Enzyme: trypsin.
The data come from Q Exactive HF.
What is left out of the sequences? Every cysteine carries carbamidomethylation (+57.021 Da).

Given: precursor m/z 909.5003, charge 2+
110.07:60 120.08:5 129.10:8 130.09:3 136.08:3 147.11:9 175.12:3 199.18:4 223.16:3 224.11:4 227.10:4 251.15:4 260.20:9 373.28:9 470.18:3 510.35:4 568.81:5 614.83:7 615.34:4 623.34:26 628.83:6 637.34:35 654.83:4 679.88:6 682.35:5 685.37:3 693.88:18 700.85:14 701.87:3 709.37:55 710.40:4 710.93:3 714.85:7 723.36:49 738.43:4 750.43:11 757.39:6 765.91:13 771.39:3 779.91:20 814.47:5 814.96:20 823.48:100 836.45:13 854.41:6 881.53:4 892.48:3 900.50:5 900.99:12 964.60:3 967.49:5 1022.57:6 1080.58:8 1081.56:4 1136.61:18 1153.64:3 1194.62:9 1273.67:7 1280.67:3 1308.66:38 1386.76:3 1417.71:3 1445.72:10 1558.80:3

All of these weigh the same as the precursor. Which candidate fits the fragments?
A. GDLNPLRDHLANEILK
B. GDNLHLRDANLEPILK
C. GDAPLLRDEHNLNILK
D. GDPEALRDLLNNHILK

GDPEALRDLLNNHILK, listed as D. Counting the matched b and y ions gives 9 for A, 9 for B, 10 for C and 17 for D.

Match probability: 99%
Peak identities: 110.07 is H immonium, 129.10 is y1-H2O, 130.09 is y1-NH3, 147.11 is y1, 223.16 is HI-CO internal, 227.10 is PE internal, 251.15 is HI internal, 260.20 is y2, 373.28 is y3, 654.83 is b12++, 682.35 is PEALRD internal, 714.85 is b13-NH3++, 723.36 is b13++, 738.43 is y6, 771.39 is b14-NH3++, 779.91 is b14++, 814.47 is y14-H2O++, 814.96 is y14-NH3++, 823.48 is y14++, 836.45 is b15++, 854.41 is b8, 900.50 is p-H2O++, 900.99 is p-NH3++, 964.60 is y8, 967.49 is b9, 1080.58 is b10, 1194.62 is b11, 1280.67 is a12, 1308.66 is b12, 1445.72 is b13, 1558.80 is b14